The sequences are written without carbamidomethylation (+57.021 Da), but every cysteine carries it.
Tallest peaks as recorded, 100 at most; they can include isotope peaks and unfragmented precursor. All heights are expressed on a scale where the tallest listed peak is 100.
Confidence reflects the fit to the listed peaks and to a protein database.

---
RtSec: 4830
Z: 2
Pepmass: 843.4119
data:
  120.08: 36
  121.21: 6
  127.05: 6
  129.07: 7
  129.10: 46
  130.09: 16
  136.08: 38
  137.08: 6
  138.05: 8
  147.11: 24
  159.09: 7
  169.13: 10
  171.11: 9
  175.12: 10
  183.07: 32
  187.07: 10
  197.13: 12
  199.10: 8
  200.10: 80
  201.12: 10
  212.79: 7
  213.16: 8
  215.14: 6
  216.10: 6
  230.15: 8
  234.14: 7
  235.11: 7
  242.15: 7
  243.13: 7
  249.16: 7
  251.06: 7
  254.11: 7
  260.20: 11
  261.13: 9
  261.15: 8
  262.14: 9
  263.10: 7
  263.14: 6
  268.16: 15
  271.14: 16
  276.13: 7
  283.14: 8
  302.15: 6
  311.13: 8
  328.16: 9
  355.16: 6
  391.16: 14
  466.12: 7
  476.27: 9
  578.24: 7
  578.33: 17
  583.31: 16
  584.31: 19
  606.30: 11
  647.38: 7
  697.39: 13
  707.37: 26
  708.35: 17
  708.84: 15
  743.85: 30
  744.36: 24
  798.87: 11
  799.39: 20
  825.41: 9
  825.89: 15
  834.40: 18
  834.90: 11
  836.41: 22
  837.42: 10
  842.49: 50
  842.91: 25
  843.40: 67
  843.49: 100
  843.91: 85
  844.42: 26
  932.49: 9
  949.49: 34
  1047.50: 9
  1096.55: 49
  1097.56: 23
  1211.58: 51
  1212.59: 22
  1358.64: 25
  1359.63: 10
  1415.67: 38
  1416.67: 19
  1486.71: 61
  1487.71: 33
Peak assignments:
* 147.11 = y1 +K
* 234.14 = y2 +S
* 578.33 = y5 +RTS
* 707.37 = y6 +E
* 836.41 = y7 +Q(+0.98)
* 949.49 = y8 +L
* 1096.55 = y9 +F
* 1211.58 = y10 +D
* 606.30 = y10^2+
* 1358.64 = y11 +F
* 1415.67 = y12 +G
* 708.35 = y12^2+
* 1486.71 = y13 +A
* 743.85 = y13^2+
* 200.10 = b2 +AQ
* 271.14 = b3 +A
* 328.16 = b4 +G
* 129.10 = y1-H2O
* 130.09 = y1-NH3
* 798.87 = y14-H2O^2+
* 183.07 = b2-NH3
* 254.11 = b3-NH3
* 311.13 = b4-NH3
* 834.40 = p-H2O^2+
* 129.07 = int AG
* 215.14 = int LQ(+0.98)-CO
* 235.11 = int FD-CO
* 243.13 = int LQ(+0.98)
* 263.10 = int FD
* 276.13 = int AGF
* 391.16 = int AGFD
* 120.08 = immonium F
* 834.90 = p-H2O^2+ M+1
* 1097.56 = y9 M+1
* 1212.59 = y10 M+1
* 1359.63 = y11 M+1
* 1416.67 = y12 M+1
* 1487.71 = y13 M+1
Peptide call: AQAGFDFLQ(+0.98)ERTSSK
Confidence: confident, 99%
Runners-up: none
Mods: deamidation on Q9
Formula: C73H112N20O26
Calculated monoisotopic mass: 1684.8057 Da
Matched intensity: 52%
Backbone bonds with an ion: 11 of 14
Observed mass: 1684.809 Da
Order taken from the database: A1-Q2, R11-S13

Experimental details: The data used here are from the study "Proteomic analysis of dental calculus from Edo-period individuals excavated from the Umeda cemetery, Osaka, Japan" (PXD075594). Sample details: organism: Homo sapiens; material: dental calculus (archaeological). Protease used: trypsin. Acquisition details: instrument Q Exactive Plus, fragmentation HCD.